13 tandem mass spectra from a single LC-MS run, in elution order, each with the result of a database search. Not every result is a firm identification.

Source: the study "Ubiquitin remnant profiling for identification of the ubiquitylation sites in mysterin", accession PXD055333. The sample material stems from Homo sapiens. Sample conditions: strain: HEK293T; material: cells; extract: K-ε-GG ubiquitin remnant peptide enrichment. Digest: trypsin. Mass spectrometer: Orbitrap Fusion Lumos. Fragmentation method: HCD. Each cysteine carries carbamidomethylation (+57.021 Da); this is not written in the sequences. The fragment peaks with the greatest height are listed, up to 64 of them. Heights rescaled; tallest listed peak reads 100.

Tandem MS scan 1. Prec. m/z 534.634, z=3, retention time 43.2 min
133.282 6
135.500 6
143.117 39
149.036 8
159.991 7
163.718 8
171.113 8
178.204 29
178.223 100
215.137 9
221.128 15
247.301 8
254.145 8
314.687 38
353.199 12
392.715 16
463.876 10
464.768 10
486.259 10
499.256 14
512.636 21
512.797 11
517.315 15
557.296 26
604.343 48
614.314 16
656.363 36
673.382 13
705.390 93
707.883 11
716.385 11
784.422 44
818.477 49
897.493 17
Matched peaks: y3 +K[+114.0429]QK = 517.315; y4 +S = 604.343; y5 +T = 705.390; y5^2 = 353.199; y6 +L = 818.477; b2 +GI = 171.113; b5 +KEE = 557.296; b6 +V = 656.363; b7 +Q = 784.422; b7^2 = 392.715; y7-H2O^2 = 464.768; y11-NH3^2 = 707.883; a2 = 143.117; int(KEEV) = 486.259
Best candidate: GIKEEVQLTSK[+114.0429]QK, probability 0.75; GIKEEVQLTSKQK[+114.0429], probability 0.20
The fragments leave the site open.
Protein match: Stalled ribosome sensor GCN1 (GCN1, Q92616)

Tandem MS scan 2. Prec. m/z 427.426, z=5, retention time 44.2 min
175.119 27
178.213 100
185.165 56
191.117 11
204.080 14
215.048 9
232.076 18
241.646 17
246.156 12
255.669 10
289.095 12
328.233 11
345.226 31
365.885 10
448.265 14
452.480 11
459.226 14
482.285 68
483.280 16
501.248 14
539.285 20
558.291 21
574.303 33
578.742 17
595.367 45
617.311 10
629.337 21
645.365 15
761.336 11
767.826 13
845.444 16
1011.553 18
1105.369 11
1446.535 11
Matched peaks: y1 +R = 175.119; y2 +A = 246.156; y3 +V = 345.226; y4 +H = 482.285; y4^2 = 241.646; y5 +L = 595.367; y8^2 +SNV = 448.265; y10^2 +HD = 574.303; y14^2 = 845.444; y15^3 +C = 617.311; a2 = 185.165; int(AC-CO) = 204.080; int(AC) = 232.076; int(CQ) = 289.095
Best candidate: VIACQK[+114.0429]TAHDSNVLHVAR, probability 0.99
Share of listed intensity explained: 51%
Protein match: WD repeat-containing protein 41 (WDR41, Q9HAD4)
Order not fixed by the main ion series: V1-A3, Q5-A8, H9-D10, S11-V13

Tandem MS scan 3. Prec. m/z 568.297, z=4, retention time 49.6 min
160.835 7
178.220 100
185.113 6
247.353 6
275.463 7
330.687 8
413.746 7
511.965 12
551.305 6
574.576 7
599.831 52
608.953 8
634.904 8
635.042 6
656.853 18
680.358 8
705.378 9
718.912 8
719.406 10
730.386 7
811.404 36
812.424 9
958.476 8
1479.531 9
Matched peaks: y9^2 = 551.305; y10^2 +P = 599.831; y11^2 +N = 656.853; y12^2 +F = 730.386; b8 = 811.404; b9 +F = 958.476
Best candidate: GTVRPANDFNPDADAK[+114.0429]ALRK, probability 0.55; GTVRPANDFNPDADAKALRK[+114.0429], probability 0.05
The fragments leave the site open.

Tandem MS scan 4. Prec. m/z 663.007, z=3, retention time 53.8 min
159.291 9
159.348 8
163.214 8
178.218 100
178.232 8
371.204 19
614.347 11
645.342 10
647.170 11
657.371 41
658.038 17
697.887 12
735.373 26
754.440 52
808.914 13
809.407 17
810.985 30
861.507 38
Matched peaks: y13^2 = 735.373; y14^2 +F = 808.914; b3 +AGK[+114.0429] = 371.204
Best candidate: AGK[+114.0429]FPSLLTHNENM[+15.9949]VAK, probability 0.60

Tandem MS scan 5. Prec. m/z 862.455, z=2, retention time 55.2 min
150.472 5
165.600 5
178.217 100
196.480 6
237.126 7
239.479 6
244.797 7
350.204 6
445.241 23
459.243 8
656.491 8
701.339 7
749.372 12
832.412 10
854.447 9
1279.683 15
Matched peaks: y4 = 445.241; y8 = 832.412; y12^2 = 749.372; b10 = 1279.683
Best candidate: LIFEK[+114.0429]FSGKDPNSK, probability 0.50; LIFEKFSGK[+114.0429]DPNSK, probability 0.10
The fragments leave the site open.

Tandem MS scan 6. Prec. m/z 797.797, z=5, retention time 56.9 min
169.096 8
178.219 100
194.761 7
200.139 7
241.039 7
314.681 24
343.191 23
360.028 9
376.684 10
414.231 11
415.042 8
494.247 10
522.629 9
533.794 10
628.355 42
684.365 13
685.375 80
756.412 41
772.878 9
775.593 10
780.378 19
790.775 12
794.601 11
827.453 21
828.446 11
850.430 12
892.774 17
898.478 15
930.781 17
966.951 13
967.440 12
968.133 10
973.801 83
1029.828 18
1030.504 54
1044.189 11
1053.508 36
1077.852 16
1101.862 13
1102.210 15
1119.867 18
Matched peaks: y5 = 628.355; y5^2 = 314.681; y6 +G = 685.375; y6^2 = 343.191; y7 +A = 756.412; y8 +A = 827.453; y8^2 = 414.231; y9 +A = 898.478; y11^2 +PA = 533.794; b2 +KA = 200.139; b8 = 684.365; b11^2 +MAT = 494.247; b28^3 = 930.781; b29^3 +E = 973.801; b31^3 +PA = 1029.828; b32^3 +A = 1053.508; b35^3 +AAG = 1119.867; int(PA) = 169.096
Best candidate: KAEAAAAAMATPARPGEAEDAAERPLQDEPAAAAGPGK[+114.0429]GR, probability 0.90
Share of listed intensity explained: 55%
Protein match: Zinc finger CCHC domain-containing protein 3 (ZCCHC3, Q9NUD5)
Order not fixed by the main ion series: K1-A2, E3-A8, M9-T11, P12-D28, P30-A31, P36-R40

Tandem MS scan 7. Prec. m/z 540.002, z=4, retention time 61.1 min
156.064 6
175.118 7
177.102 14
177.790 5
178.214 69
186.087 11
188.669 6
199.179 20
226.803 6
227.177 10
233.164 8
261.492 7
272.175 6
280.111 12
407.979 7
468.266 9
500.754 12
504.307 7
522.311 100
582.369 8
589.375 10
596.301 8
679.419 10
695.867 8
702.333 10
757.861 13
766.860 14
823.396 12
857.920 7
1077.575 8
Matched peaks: y1 +R = 175.118; y11^2 = 702.333; y12^2 +E = 766.860; y13^2 +L = 823.396; y12-H2O^2 = 757.861; a2 = 177.102
Best candidate: GFCFLEYEDHK[+114.0429]TAAQAR, probability 0.90
Share of listed intensity explained: 16%
Protein match: Heterogeneous nuclear ribonucleoprotein Q (SYNCRIP, O60506)
Order not fixed by the main ion series: G1-F4, Y7-A16

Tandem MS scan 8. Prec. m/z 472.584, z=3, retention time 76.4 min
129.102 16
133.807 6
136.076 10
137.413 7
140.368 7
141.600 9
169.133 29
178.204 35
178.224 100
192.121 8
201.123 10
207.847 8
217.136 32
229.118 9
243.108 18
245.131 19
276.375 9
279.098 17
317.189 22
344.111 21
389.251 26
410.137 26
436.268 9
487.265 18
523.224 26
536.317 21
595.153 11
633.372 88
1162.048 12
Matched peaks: y2 +K[+114.0429]K = 389.251; y3 +F = 536.317; y4 +P = 633.372; y4^2 = 317.189; b2 +IM = 245.131; b4 +YD = 523.224; y1-H2O = 129.102; a2 = 217.136; int(MYD) = 410.137; int(PFK[+114.0429]) = 487.265; imm(Y) = 136.076
Best candidate: IMYDIFPFK[+114.0429]K, probability 0.95
Share of listed intensity explained: 48%
Protein match: Integrator complex subunit 13 (INTS13, Q9NVM9)
Order not fixed by the main ion series: I1-M2, Y3-D4, I5-F6, K9-K10

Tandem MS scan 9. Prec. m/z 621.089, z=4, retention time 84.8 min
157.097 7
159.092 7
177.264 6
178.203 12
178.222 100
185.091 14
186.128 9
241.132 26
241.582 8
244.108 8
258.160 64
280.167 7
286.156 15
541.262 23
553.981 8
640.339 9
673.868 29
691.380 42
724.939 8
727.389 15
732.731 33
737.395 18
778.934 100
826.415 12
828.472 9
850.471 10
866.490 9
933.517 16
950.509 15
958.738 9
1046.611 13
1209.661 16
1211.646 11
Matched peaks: y6 = 691.380; y7 +K[+114.0429] = 933.517; y8 +L = 1046.611; y9 +Y = 1209.661; y10^2 +H = 673.868; y12^2 +PL = 778.934; y13^2 +V = 828.472; y18^3 = 732.731; b2 +WV = 286.156; b7 = 826.415; a2 = 258.160; int(PS-CO) = 157.097; int(PS) = 185.091; int(PSLNE) = 541.262; int(PLHYLK[+114.0429]) = 866.490; imm(W) = 159.092
Best candidate: WVPSLNEVPLHYLK[+114.0429]PNSFVK, probability 0.90
Share of listed intensity explained: 59%
Protein match: Mini-chromosome maintenance complex-binding protein (MCMBP, Q9BTE3)
Order not fixed by the main ion series: W1-V2, P3-E7, P9-L10, P15-K20

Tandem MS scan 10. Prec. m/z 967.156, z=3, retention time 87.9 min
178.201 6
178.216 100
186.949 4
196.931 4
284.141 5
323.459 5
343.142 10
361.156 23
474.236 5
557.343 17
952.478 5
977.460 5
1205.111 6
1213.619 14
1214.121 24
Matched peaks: y5 = 557.343; y21^2 = 1213.619; b3 +CSL = 361.156; b4 +L = 474.236; y21-NH3^2 = 1205.111; b3-H2O = 343.142; y21^2+i = 1214.121
Best candidate: CSLLPVVNNSGAICNSWK[+114.0429]LDPATLR, probability 0.60

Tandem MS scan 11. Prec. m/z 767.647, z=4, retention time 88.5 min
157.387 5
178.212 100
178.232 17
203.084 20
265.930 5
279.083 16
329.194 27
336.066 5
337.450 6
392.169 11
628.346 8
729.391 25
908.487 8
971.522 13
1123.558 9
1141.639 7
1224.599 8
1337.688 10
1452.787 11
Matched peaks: y3 +PGR = 329.194; y6 +DAI = 628.346; y7 +T = 729.391; y8 +K[+114.0429] = 971.522; y10 +GL = 1141.639; b2 +MM[+15.9949] = 279.083; b3 +I = 392.169
Best candidate: MM[+15.9949]ITSQDVLHSWAVPTLGLK[+114.0429]TDAIPGR, probability 0.45; M[+15.9949]MITSQDVLHSWAVPTLGLK[+114.0429]TDAIPGR, probability 0.45
The fragments leave the site open.
Protein match: Cytochrome c oxidase subunit 2 (MT-CO2, P00403)

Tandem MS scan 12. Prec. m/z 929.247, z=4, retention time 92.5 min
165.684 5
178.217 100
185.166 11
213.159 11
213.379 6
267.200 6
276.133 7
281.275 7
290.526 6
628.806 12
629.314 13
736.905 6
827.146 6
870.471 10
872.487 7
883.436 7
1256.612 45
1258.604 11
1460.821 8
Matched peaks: y8 = 870.471; y12 = 1256.612; y12^2 = 628.806; b2 +VI = 213.159; a2 = 185.166
Best candidate: VIYVLPMLTIKEDK[+114.0429]GTGVVTSVPSDSPDDIAALR, probability 0.30; VIYVLPMLTIK[+114.0429]EDKGTGVVTSVPSDSPDDIAALR, probability 0.30
The fragments leave the site open.

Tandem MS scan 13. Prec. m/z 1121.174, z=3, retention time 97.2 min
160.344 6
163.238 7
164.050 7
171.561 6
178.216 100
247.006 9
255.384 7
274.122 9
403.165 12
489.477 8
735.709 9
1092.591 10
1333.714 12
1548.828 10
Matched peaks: y8 = 1092.591; y10 +QI = 1333.714; b2 +CL = 274.122; b3 +E = 403.165
Best candidate: CLELEEMMEEQGYEEQQIQEK[+114.0429]VATFR, probability 0.60